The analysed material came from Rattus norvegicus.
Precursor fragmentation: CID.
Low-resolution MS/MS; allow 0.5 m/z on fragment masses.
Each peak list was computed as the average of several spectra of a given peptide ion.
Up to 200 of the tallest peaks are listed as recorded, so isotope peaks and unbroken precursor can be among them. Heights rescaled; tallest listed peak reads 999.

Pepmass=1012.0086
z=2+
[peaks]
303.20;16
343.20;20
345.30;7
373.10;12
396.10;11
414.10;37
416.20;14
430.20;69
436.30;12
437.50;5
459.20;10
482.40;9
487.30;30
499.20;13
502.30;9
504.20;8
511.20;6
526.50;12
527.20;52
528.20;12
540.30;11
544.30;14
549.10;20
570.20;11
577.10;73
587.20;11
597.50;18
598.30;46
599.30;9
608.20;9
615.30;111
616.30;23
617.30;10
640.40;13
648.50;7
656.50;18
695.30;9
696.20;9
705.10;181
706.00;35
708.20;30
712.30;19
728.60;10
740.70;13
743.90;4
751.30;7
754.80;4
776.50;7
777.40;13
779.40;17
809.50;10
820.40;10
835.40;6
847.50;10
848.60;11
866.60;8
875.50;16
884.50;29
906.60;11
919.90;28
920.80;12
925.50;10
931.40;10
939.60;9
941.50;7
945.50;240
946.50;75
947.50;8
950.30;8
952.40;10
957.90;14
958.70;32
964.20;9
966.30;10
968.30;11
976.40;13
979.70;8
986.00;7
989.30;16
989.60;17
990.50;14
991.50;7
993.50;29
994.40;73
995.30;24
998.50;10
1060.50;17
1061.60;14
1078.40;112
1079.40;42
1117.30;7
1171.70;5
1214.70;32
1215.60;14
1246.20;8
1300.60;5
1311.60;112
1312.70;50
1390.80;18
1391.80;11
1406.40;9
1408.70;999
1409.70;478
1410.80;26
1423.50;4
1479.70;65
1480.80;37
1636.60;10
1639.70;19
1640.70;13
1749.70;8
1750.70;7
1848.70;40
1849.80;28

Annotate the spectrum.
y8 at 945.50, y11 at 1214.70, y12 at 1311.60, y13 at 1408.70, y13 2+ at 705.10, y16 2+ at 884.50, y17 2+ at 919.90, b6 at 615.30, b11 at 1078.40, b18 at 1848.70, b5-NH3 at 527.20, b6-NH3 at 598.30, b5-NH3 isotope at 528.20, b6 isotope at 616.30, y8 isotope at 946.50, b11 isotope at 1079.40, y11 isotope at 1215.60, y12 isotope at 1312.70, y13 isotope at 1409.70, b18 isotope at 1849.80

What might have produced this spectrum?
1. ALAQC[+57.0215]APPPTAPAC[+57.0215]TELVR	99%

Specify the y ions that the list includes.
y8, y11, y12, y13, y16 and y17.

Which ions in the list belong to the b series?
b6, b11 and b18.

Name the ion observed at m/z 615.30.
Peak at m/z 615.30, assigned b6: the first 6 residues (ALAQCA), charge 1+.

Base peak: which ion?
At m/z 1408.70 the ion is y13, which denotes the last 13 residues (PPPTAPACTELVR), charge 1+.